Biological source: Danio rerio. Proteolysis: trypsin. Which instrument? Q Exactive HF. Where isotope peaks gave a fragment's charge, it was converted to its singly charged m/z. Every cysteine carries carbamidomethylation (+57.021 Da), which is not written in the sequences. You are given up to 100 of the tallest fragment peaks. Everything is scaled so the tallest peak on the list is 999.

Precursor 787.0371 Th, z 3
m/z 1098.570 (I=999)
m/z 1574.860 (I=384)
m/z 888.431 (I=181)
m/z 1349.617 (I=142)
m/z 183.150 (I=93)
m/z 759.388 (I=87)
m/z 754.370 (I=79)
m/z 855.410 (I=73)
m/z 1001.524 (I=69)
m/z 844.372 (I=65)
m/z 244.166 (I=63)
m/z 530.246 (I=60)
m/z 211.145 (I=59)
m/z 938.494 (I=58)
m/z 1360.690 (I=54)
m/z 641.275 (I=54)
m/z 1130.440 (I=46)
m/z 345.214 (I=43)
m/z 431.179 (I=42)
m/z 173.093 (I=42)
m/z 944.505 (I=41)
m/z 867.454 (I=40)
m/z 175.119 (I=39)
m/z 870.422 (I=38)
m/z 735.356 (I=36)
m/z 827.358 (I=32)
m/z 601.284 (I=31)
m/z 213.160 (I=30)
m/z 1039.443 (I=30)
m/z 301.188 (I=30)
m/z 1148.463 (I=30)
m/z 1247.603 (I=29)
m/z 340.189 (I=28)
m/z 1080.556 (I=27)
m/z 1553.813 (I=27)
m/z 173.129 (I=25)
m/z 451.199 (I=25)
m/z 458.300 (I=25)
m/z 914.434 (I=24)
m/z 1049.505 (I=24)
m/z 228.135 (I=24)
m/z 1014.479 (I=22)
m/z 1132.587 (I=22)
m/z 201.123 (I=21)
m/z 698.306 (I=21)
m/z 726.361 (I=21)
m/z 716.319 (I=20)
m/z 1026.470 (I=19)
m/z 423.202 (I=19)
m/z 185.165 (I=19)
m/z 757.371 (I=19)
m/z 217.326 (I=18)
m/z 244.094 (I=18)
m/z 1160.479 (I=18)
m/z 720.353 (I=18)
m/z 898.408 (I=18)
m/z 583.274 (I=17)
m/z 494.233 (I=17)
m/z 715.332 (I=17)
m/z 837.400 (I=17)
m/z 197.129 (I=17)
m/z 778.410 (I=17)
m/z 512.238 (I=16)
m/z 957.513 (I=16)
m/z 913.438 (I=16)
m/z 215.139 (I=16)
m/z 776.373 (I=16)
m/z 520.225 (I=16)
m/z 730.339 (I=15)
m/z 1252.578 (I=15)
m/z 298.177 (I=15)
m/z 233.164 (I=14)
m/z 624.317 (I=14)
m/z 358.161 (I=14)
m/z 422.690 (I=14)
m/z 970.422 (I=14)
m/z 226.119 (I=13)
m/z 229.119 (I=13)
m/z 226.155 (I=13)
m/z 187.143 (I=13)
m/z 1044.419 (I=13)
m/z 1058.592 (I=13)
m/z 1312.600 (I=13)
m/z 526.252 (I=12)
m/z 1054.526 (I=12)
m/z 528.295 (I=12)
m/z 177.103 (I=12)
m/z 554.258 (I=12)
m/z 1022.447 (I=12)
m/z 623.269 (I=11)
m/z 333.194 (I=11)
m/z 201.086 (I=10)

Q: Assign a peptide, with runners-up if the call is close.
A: TAEEVANEGCSIPIEGEDITPK
Confidence in the match: secure, 99%

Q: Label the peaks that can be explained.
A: 173.093 = b2; 173.129 = int. SI-CO; 183.150 = int. IP-CO; 187.143 = int. IT-CO; 197.129 = int. IT-H2O; 201.086 = int. AE; 201.123 = int. SI; 211.145 = int. IP; 215.139 = int. IT; 226.155 = y2-H2O; 229.119 = int. EV; 244.094 = int. NE; 244.166 = y2; 298.177 = int. SIP; 340.189 = int. PIE; 345.214 = y3; 358.161 = int. EEV; 431.179 = b4; 458.300 = y4; 512.238 = b5-H2O; 526.252 = int. PIEGE; 530.246 = b5; 583.274 = b6-H2O; 601.284 = b6; 641.275 = int. PIEGED; 698.306 = b7-NH3; 715.332 = b7; 759.388 = y7; 844.372 = b8; 870.422 = y8-H2O; 888.431 = y8; 1001.524 = y9; 1080.556 = y10-H2O; 1098.570 = y10; 1130.440 = b11-H2O; 1148.463 = b11

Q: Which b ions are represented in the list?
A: b2, b4, b5, b6, b7, b8 and b11.